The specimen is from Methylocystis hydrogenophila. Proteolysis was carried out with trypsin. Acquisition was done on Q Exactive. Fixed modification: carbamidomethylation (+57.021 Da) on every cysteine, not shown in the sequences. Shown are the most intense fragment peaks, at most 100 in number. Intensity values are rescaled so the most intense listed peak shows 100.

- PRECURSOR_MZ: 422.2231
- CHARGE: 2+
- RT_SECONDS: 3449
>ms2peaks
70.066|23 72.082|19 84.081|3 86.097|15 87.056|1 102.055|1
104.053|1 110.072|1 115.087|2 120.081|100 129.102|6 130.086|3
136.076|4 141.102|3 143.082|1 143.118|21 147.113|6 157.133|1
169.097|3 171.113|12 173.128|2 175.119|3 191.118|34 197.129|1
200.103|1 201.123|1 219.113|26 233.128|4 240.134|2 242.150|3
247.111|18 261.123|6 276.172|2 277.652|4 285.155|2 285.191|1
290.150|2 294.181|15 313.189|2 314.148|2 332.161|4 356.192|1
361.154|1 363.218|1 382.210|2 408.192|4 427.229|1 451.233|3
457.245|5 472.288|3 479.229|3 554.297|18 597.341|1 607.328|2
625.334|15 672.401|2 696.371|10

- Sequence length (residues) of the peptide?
  7 residues long.

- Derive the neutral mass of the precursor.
  Applying (m/z − 1.00728) × 2 yields 842.432 Da.

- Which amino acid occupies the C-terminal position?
  Lysine, written K.

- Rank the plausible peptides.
  FAAPYFK
Estimated confidence: 0.99
Close rivals: none found

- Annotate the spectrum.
  147.113 y1; 294.181 y2; 457.245 y3; 554.297 y4; 277.652 y4^2+; 625.334 y5; 696.371 y6; 219.113 b2; 290.150 b3; 129.102 y1-H2O; 130.086 y1-NH3; 276.172 y2-H2O; 191.118 a2; 115.087 AA-CO internal; 141.102 AP-CO internal; 143.082 AA internal; 169.097 AP internal; 233.128 PY-CO internal; 240.134 AAP internal; 261.123 PY internal; 332.161 APY internal; 408.192 PYF internal; 479.229 APYF internal; 70.066 immonium P; 84.081 immonium K-NH3; 120.081 immonium F; 136.076 immonium Y

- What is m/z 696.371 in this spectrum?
  m/z 696.371 represents y6, namely the last 6 residues (AAPYFK), charge 1+.

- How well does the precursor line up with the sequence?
  By calculation the m/z is 422.2236, which means an error of -1.2 ppm.

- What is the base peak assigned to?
  mz=120.081; ion=immonium F; description=the immonium ion of phenylalanine